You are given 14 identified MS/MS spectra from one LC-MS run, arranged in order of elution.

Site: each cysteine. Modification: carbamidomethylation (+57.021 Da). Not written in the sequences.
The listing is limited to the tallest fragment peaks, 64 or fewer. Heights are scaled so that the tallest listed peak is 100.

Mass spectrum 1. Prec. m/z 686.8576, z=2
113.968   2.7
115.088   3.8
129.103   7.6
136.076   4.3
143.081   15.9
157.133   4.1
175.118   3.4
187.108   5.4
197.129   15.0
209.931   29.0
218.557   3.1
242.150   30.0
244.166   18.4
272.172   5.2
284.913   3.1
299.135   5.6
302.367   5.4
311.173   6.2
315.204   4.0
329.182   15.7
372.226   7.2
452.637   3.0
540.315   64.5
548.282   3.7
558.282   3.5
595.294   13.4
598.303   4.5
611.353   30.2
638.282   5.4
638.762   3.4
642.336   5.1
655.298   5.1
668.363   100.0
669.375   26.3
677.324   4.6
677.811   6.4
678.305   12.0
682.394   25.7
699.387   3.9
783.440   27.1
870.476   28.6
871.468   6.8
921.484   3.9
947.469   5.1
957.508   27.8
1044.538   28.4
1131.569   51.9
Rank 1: AAVSSSSTAAPAGPAK [99%]
Mods: none; Elemental formula: C57H97N17O22; Theoretical neutral mass: 1371.6994 Da; Error: +0.9 ppm; Cleavages seen: 11 of 15; Measured neutral mass: 1371.701 Da
Peak identities:
- a2, 115.088
- y1-H2O, 129.103
- b2, 143.081
- int VS, 187.108
- b3, 242.150
- b4-H2O, 311.173
- y3, 315.204
- b4, 329.182
- y4, 372.226
- y6, 540.315
- y7, 611.353
- y15-H2O(2+), 642.336
- y8, 682.394
- y9, 783.440
- y10, 870.476
- y11, 957.508
- y12, 1044.538
- y13, 1131.569

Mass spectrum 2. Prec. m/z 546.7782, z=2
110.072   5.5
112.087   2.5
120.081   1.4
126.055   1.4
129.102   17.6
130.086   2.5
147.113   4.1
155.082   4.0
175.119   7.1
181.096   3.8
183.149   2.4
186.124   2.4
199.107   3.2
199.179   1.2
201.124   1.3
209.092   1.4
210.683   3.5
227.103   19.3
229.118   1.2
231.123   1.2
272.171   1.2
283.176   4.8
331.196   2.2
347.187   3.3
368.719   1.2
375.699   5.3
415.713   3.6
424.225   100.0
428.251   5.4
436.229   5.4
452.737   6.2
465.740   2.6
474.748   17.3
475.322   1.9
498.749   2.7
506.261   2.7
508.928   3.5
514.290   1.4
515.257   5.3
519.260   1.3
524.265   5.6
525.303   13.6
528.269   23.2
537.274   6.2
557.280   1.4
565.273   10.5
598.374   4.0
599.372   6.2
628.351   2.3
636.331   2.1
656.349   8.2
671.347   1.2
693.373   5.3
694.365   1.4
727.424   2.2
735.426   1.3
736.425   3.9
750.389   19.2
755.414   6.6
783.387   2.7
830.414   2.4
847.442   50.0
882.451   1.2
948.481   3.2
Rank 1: (carb)-TTPGKENFR [90%]
Mods: carbamylation on the N-terminus; Elemental formula: C46H73N15O16; Theoretical neutral mass: 1091.5360 Da; Error: +5.4 ppm; Cleavages seen: 7 of 8; Measured neutral mass: 1091.542 Da
Peak identities:
- R-NH3 immonium, 112.087
- F immonium, 120.081
- int PG, 155.082
- y1, 175.119
- int TP-H2O, 181.096
- int GK, 186.124
- int TP, 199.107
- int PGK, 283.176
- y5(2+), 347.187
- y6(2+), 375.699
- y7-NH3(2+), 415.713
- y7(2+), 424.225
- y3, 436.229
- y8-H2O(2+), 465.740
- y8(2+), 474.748
- int KENF, 519.260
- y4, 565.273
- y5, 693.373
- y6, 750.389
- y7-NH3, 830.414
- y7, 847.442
- y8, 948.481

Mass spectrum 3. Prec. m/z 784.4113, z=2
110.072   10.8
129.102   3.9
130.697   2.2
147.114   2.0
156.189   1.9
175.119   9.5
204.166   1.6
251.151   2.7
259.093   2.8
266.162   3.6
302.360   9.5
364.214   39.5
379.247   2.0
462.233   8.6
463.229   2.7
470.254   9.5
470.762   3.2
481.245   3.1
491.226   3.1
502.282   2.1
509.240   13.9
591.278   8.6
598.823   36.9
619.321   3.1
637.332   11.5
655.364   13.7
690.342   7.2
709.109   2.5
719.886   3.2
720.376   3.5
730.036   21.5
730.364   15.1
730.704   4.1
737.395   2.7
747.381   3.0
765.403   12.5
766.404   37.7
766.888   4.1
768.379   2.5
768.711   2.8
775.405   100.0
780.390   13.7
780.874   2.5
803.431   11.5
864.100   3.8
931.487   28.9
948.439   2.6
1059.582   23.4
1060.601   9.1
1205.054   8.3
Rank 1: EELHKQLVEASER [90%]
Mods: none; Elemental formula: C66H110N20O24; Theoretical neutral mass: 1566.8002 Da; Error: +5.0 ppm; Cleavages seen: 10 of 12; Measured neutral mass: 1566.808 Da
Peak identities:
- H immonium, 110.072
- y1, 175.119
- int LH, 251.151
- b2, 259.093
- int HK, 266.162
- int LHK, 379.247
- y4, 462.233
- a4, 481.245
- b4-H2O, 491.226
- b4, 509.240
- y5, 591.278
- y10(2+), 598.823
- b5-H2O, 619.321
- b5, 637.332
- y11(2+), 655.364
- y6, 690.342
- y12(2+), 719.886
- b6-H2O, 747.381
- prec-H2O(2+), 775.405
- y7, 803.431
- y8, 931.487
- y9, 1059.582

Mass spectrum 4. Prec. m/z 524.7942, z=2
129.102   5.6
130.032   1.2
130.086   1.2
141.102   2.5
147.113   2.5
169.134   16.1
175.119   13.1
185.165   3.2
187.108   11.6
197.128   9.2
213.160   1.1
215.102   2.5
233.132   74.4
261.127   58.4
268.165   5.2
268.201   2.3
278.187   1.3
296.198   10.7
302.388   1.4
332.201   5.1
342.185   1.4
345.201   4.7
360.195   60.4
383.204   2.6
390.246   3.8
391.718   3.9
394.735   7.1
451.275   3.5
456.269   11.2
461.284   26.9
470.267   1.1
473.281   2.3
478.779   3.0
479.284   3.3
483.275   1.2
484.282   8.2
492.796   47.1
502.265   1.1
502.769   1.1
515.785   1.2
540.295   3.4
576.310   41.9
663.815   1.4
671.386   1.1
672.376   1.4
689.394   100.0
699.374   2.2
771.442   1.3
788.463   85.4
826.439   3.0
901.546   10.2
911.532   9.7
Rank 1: M(ox)LVIDASKR [99%]
Mods: oxidation on M1; Elemental formula: C44H81N13O14S; Theoretical neutral mass: 1047.5747 Da; Error: -0.8 ppm; Cleavages seen: 7 of 8; Measured neutral mass: 1047.574 Da
Peak identities:
- y1, 175.119
- int LV-CO, 185.165
- b2-CH4SO, 197.128
- int LV, 213.160
- a2, 233.132
- b2, 261.127
- b3-CH4SO, 296.198
- a3, 332.201
- b3-H2O, 342.185
- y6(2+), 345.201
- b3, 360.195
- y3, 390.246
- y7(2+), 394.735
- y8(2+), 451.275
- y4, 461.284
- b4, 473.281
- prec-CH4SO(2+), 492.796
- prec-H2O(2+), 515.785
- y5, 576.310
- y6-H2O, 671.386
- y6, 689.394
- y7-NH3, 771.442
- y7, 788.463
- y8, 901.546

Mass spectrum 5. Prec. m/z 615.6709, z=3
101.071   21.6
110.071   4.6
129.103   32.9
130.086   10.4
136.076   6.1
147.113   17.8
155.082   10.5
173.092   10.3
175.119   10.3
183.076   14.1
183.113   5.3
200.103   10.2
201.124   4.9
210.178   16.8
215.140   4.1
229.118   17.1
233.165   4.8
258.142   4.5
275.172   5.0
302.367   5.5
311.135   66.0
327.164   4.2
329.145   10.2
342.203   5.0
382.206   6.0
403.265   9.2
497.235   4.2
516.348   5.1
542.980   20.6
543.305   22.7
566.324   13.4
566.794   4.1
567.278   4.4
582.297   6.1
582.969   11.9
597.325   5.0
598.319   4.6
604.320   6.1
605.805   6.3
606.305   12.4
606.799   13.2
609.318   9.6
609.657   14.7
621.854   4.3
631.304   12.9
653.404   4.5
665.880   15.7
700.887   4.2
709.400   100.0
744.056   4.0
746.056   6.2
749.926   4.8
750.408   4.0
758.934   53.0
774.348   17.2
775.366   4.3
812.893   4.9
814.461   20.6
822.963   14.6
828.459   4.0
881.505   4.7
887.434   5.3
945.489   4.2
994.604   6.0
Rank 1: EAQVSAQHLEVHLKQK [99%]
Mods: none; Elemental formula: C80H133N25O25; Theoretical neutral mass: 1843.9904 Da; Error: +0.2 ppm; Cleavages seen: 10 of 15; Measured neutral mass: 1843.991 Da
Peak identities:
- Q immonium, 101.071
- H immonium, 110.071
- y1-H2O, 129.103
- y1-NH3, 130.086
- y1, 147.113
- a2, 173.092
- b2-H2O, 183.076
- int AQ, 200.103
- int EV-CO, 201.124
- int EV, 229.118
- y2-NH3, 258.142
- y2, 275.172
- b3-H2O, 311.135
- b3, 329.145
- int LEV, 342.203
- y3, 403.265
- b5-H2O, 497.235
- y4, 516.348
- prec-H2O(3+), 609.657
- y10-NH3(2+), 621.854
- y5, 653.404
- y11(2+), 665.880
- y12-NH3(2+), 700.887
- y12(2+), 709.400
- y13-H2O(2+), 749.926
- y13-NH3(2+), 750.408
- y13(2+), 758.934
- y14-NH3(2+), 814.461
- y14(2+), 822.963
- y8, 994.604

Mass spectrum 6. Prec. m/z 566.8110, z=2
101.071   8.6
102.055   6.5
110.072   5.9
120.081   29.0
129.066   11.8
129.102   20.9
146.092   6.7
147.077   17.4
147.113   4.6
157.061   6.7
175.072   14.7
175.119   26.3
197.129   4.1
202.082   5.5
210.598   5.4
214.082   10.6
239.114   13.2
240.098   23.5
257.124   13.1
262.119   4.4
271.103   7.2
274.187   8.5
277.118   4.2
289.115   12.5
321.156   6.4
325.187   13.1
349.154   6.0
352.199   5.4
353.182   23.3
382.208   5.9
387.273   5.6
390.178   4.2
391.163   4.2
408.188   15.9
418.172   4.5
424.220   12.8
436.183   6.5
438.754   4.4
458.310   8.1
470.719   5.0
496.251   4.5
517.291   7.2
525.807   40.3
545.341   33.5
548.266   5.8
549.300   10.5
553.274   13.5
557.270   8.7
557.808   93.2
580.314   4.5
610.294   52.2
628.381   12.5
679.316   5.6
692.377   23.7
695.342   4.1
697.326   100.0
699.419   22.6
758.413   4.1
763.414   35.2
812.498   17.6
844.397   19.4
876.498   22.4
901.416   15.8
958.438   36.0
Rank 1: QQIAM(ox)SAIVR [99%]
Mods: oxidation on M5; Elemental formula: C47H85N15O15S; Theoretical neutral mass: 1131.6070 Da; Error: +0.4 ppm; Cleavages seen: 8 of 9; Measured neutral mass: 1131.607 Da
Peak identities:
- a1, 101.071
- y1, 175.119
- b2-H2O, 239.114
- b2-NH3, 240.098
- b2, 257.124
- y2, 274.187
- b3-H2O, 352.199
- b3-NH3, 353.182
- y7(2+), 382.208
- y3, 387.273
- b4-NH3, 424.220
- y8(2+), 438.754
- y4, 458.310
- y5, 545.341
- prec-H2O(2+), 557.808
- y6-CH4SO, 628.381
- y6, 692.377
- y7-CH4SO, 699.419
- y7, 763.414
- y8-CH4SO, 812.498
- y8, 876.498

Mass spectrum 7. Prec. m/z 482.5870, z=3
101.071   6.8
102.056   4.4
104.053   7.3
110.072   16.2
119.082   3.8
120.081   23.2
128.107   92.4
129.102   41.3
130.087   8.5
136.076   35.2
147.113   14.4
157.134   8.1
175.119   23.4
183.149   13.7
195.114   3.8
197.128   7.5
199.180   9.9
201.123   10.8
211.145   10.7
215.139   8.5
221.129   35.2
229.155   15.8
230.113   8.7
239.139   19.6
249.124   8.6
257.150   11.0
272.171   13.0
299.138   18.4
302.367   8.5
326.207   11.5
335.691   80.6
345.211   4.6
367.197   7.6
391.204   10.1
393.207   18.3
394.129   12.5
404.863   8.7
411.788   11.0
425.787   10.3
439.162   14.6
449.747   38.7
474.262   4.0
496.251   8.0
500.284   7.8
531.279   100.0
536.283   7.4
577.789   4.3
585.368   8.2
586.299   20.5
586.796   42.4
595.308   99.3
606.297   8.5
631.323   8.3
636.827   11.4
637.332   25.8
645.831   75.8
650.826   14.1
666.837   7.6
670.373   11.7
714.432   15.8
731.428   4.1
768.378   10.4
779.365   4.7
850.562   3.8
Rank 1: (ac)-LTQYIDGQGRPR [99%]
Mods: acetylation on the N-terminus; Elemental formula: C62H100N20O20; Theoretical neutral mass: 1444.7423 Da; Error: -2.1 ppm; Cleavages seen: 8 of 11; Measured neutral mass: 1444.739 Da
Peak identities:
- Q immonium, 101.071
- a1, 128.107
- Y immonium, 136.076
- y1, 175.119
- a2, 229.155
- int TQ, 230.113
- b2-H2O, 239.139
- b2, 257.150
- y2, 272.171
- y6(2+), 335.691
- b3-H2O, 367.197
- y7(2+), 393.207
- y8(2+), 449.747
- y9(2+), 531.279
- y10-H2O(2+), 586.299
- y10-NH3(2+), 586.796
- y10(2+), 595.308
- y11-H2O(2+), 636.827
- y11(2+), 645.831
- y6, 670.373
- y7-NH3, 768.378

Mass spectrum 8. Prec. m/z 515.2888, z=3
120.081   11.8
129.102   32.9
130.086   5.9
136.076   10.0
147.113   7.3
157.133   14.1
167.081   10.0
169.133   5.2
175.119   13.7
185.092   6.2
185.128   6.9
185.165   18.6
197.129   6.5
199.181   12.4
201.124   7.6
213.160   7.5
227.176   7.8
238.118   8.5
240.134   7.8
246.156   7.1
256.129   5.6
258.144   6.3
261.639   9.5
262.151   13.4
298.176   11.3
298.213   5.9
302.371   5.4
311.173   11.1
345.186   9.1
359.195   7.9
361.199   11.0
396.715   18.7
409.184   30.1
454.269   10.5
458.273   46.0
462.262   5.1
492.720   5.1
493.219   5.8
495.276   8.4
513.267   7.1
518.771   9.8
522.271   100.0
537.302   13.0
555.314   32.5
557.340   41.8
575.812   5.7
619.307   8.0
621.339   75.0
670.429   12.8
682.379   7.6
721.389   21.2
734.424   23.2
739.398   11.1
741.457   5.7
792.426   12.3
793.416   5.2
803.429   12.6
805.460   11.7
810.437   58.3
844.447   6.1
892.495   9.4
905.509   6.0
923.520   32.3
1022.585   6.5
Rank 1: KEPVTPSALVLM(ox)SR [99%]
Mods: oxidation on M12; Elemental formula: C67H118N18O21S; Theoretical neutral mass: 1542.8440 Da; Error: +0.4 ppm; Cleavages seen: 11 of 13; Measured neutral mass: 1542.845 Da
Peak identities:
- int AL-CO, 157.133
- int PS-H2O, 167.081
- int PV-CO, 169.133
- y1, 175.119
- int PS, 185.092
- int AL, 185.128
- int LV-CO, 185.165
- int PV, 197.129
- int VT, 201.124
- int LV, 213.160
- int PSA-H2O, 238.118
- b2-H2O, 240.134
- int PSA, 256.129
- b2, 258.144
- y4(2+), 261.639
- y2, 262.151
- int PVT, 298.176
- y5(2+), 311.173
- y3-CH4SO, 345.186
- b7-H2O(2+), 361.199
- b8-H2O(2+), 396.715
- y3, 409.184
- b4, 454.269
- y4-CH4SO, 458.273
- b9(2+), 462.262
- y9(2+), 495.276
- y4, 522.271
- b5-H2O, 537.302
- b5, 555.314
- y5-CH4SO, 557.340
- y5, 621.339
- y6-CH4SO, 670.429
- b7-H2O, 721.389
- y6, 734.424
- b7, 739.398
- y7-CH4SO, 741.457
- b8-H2O, 792.426
- b8-NH3, 793.416
- y7, 805.460
- b8, 810.437
- y8, 892.495
- b9-H2O, 905.509
- b9, 923.520
- b10, 1022.585

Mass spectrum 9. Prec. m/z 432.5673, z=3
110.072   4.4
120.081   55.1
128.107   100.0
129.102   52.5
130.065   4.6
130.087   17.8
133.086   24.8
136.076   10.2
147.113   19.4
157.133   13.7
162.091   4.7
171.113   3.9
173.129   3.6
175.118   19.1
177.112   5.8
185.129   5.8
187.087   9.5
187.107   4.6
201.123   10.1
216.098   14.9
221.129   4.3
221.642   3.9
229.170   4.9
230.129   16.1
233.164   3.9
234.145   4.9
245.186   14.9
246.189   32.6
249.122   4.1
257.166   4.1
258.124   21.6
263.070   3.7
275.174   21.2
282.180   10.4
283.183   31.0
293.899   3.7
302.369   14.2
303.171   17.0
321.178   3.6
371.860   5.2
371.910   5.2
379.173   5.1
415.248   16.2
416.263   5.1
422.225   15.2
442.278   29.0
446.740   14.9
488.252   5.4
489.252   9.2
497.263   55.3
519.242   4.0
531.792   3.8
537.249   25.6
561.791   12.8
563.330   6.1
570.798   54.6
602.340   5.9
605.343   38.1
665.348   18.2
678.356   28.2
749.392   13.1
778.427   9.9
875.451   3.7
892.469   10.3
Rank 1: (ac)-LFTNLKDTSSK [99%]
Mods: acetylation on the N-terminus; Elemental formula: C57H94N14O20; Theoretical neutral mass: 1294.6769 Da; Error: +2.5 ppm; Cleavages seen: 10 of 10; Measured neutral mass: 1294.680 Da
Peak identities:
- F immonium, 120.081
- a1, 128.107
- y1-H2O, 129.102
- y1-NH3, 130.087
- y1, 147.113
- int TN, 216.098
- int FT-CO, 221.129
- y2, 234.145
- int FT, 249.122
- a2, 275.174
- b2, 303.171
- y3, 321.178
- y4, 422.225
- y8(2+), 446.740
- y9(2+), 497.263
- y5-H2O, 519.242
- y5, 537.249
- y10-H2O(2+), 561.791
- y10(2+), 570.798
- y6, 665.348
- y7, 778.427
- y8-NH3, 875.451
- y8, 892.469

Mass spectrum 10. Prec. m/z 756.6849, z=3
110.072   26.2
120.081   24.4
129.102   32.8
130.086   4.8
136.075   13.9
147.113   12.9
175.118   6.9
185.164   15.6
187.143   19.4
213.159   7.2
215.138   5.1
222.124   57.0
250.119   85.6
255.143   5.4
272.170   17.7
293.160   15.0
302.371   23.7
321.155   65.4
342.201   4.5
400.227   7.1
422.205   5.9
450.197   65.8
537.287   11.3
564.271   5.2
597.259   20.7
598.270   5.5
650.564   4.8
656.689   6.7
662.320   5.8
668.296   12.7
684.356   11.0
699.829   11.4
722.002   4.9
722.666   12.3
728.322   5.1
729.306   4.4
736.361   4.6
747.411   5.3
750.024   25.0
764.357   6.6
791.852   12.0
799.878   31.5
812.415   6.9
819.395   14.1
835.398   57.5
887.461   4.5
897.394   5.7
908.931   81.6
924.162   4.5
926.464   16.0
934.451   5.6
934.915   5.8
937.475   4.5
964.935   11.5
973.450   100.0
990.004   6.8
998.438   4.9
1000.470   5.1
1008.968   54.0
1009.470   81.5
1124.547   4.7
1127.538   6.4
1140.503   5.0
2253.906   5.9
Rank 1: LHAEFAAERDWEQFHQPR at M+1 [90%]
Mods: none; Elemental formula: C102H143N31O29; Theoretical neutral mass: 2266.0668 Da; Cleavages seen: 14 of 17; Measured neutral mass: 2267.033 Da (M+1 peak)
Peak identities:
- H immonium, 110.072
- F immonium, 120.081
- y1, 175.118
- y2-NH3, 255.143
- y2, 272.170
- y3, 400.227
- y4, 537.287
- y8(2+), 564.271
- y5, 684.356
- y10(2+), 699.829
- y11(2+), 764.357
- y12(2+), 799.878
- y6, 812.415
- y13(2+), 835.398
- y14(2+), 908.931
- y15-NH3(2+), 964.935
- y15(2+), 973.450
- y16(2+), 1008.968
- y16(2+) 13C, 1009.470
- y8, 1127.538

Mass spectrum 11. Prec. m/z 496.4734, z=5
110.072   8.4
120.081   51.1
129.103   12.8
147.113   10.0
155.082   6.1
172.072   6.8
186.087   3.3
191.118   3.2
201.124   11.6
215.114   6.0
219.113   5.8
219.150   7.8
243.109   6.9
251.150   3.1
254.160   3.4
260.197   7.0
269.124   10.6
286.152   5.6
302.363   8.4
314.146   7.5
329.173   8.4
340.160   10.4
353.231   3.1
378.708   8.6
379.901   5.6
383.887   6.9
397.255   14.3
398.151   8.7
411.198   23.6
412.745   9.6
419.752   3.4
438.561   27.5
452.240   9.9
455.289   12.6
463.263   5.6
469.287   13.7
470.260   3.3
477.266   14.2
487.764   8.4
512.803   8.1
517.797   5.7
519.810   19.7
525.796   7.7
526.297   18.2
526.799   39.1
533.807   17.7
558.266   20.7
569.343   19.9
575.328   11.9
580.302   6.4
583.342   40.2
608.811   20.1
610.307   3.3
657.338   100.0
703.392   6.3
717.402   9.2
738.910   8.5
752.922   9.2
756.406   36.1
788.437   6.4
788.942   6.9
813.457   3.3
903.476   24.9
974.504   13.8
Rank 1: VPRPM(ox)KVIDLPGGGAAFVMEHLK [99%]
Mods: oxidation on M5; Elemental formula: C112H184N30O29S2; Theoretical neutral mass: 2477.3287 Da; Error: +0.8 ppm; Cleavages seen: 16 of 22; Measured neutral mass: 2477.331 Da
Peak identities:
- H immonium, 110.072
- F immonium, 120.081
- y1-H2O, 129.103
- y1, 147.113
- int PG, 155.082
- int GGG, 172.072
- int GGA, 186.087
- int AF-CO, 191.118
- int AF, 219.113
- int GGGA, 243.109
- int HL, 251.150
- int PR, 254.160
- y2, 260.197
- int PGGG, 269.124
- y5(2+), 329.173
- int PGGGA, 340.160
- b3, 353.231
- y6(2+), 378.708
- y3, 397.255
- int MEH, 398.151
- int PGGGAA, 411.198
- b7(2+), 412.745
- y13(3+), 438.561
- y7(2+), 452.240
- b8(2+), 469.287
- y8(2+), 487.764
- b9-H2O(2+), 517.797
- y4, 526.297
- b9(2+), 526.799
- y11(2+), 580.302
- b10(2+), 583.342
- y12(2+), 608.811
- y5, 657.338
- b14(2+), 717.402
- b15(2+), 752.922
- y6, 756.406
- b16(2+), 788.437
- b16(2+) 13C, 788.942
- y7, 903.476
- y8, 974.504

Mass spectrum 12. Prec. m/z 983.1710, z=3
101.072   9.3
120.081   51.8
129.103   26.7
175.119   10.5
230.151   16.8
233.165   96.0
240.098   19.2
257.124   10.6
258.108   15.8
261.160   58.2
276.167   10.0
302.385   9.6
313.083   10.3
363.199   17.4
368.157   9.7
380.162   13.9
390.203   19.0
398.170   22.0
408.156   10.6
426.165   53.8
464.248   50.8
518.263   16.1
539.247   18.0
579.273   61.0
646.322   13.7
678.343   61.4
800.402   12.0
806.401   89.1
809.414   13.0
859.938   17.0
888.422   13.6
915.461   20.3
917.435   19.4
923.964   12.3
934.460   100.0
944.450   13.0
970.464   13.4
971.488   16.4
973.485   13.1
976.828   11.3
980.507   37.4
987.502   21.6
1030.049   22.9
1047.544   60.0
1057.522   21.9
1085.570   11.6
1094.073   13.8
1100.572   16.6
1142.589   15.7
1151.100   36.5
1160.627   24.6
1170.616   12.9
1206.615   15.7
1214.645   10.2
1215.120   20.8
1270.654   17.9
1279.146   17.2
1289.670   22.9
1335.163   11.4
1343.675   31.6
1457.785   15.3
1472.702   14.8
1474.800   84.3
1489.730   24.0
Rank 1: FLEQQNQVLQTKWELLQQM(ox)NVGTR [90%]
Mods: oxidation on M19; Elemental formula: C129H207N37O40S; Theoretical neutral mass: 2946.5022 Da; Error: -3.7 ppm; Cleavages seen: 10 of 23; Measured neutral mass: 2946.491 Da
Peak identities:
- Q immonium, 101.072
- F immonium, 120.081
- y1, 175.119
- a2, 233.165
- b2, 261.160
- y2, 276.167
- b3, 390.203
- b4, 518.263
- b5, 646.322
- b7, 888.422
- y15-H2O(2+), 915.461
- b8-NH3, 970.464
- b8, 987.502
- y18-H2O(2+), 1085.570
- b9, 1100.572
- y19-H2O(2+), 1142.589
- y20-H2O(2+), 1206.615
- y21-H2O(2+), 1270.654
- y22-H2O(2+), 1335.163
- b12, 1457.785

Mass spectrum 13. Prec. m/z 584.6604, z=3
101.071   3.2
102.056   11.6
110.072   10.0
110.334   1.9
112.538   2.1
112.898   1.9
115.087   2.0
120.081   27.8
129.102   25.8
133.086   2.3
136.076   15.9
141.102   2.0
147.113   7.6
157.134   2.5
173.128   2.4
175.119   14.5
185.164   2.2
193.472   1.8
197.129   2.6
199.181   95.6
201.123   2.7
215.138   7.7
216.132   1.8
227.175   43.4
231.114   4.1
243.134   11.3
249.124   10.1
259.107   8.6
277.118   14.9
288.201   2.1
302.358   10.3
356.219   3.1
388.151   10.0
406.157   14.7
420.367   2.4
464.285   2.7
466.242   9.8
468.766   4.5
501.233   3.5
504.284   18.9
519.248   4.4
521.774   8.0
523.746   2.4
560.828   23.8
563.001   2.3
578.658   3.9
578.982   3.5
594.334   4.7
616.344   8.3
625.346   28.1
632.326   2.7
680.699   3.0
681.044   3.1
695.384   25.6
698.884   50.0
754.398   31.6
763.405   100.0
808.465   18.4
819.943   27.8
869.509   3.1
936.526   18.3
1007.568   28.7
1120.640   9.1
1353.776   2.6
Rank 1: LLEFELAQLTKQYR [99%]
Mods: none; Elemental formula: C81H130N20O23; Theoretical neutral mass: 1750.9618 Da; Error: -1.4 ppm; Cleavages seen: 12 of 13; Measured neutral mass: 1750.959 Da
Peak identities:
- Q immonium, 101.071
- E immonium, 102.056
- F immonium, 120.081
- Y immonium, 136.076
- y1, 175.119
- int LT-H2O, 197.129
- a2, 199.181
- int LT, 215.138
- b2, 227.175
- int LE, 243.134
- int EF-CO, 249.124
- int EF-H2O, 259.107
- int EF, 277.118
- b3, 356.219
- y3, 466.242
- y7(2+), 468.766
- y8(2+), 504.284
- int LEFE, 519.248
- y9(2+), 560.828
- prec-H2O(3+), 578.658
- prec-NH3(3+), 578.982
- y4, 594.334
- y10-H2O(2+), 616.344
- y10(2+), 625.346
- b5, 632.326
- y5, 695.384
- y11(2+), 698.884
- y12-H2O(2+), 754.398
- y12(2+), 763.405
- y6, 808.465
- y13(2+), 819.943
- y7, 936.526
- y8, 1007.568
- y9, 1120.640

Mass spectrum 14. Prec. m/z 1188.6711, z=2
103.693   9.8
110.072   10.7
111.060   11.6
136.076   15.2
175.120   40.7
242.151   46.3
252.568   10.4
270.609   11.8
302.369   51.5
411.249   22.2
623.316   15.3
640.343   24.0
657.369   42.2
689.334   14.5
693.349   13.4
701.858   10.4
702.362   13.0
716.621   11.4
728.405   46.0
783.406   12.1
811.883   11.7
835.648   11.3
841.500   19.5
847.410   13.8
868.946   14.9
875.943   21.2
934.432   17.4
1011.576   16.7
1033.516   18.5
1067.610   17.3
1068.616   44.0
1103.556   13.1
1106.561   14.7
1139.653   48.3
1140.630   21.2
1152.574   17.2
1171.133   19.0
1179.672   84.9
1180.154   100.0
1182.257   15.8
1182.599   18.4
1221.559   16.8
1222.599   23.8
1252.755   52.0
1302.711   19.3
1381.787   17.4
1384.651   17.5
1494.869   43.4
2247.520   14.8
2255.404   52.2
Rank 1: LQLNGNLQLELAQVLAQERPK at M+1 [90%]
Mods: none; Elemental formula: C104H179N31O32; Theoretical neutral mass: 2374.3332 Da; Cleavages seen: 10 of 20; Measured neutral mass: 2375.328 Da (M+1 peak)
Peak identities:
- b2, 242.151
- b6-NH3, 623.316
- b6, 640.343
- y5, 657.369
- y6, 728.405
- y7, 841.500
- y19(2+), 1067.610
- y9, 1068.616
- y10, 1139.653
- prec-NH3(2+), 1179.672
- y11, 1252.755
- y12, 1381.787
- y13, 1494.869

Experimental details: The sample material stems from Homo sapiens. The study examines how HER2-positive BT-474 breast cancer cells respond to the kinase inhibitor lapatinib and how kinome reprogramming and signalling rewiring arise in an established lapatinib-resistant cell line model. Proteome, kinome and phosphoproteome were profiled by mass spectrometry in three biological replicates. The sample: material: cultured breast cancer cells; fraction: 01. Proteins were cut into peptides with trypsin. Which fragmentation method? HCD.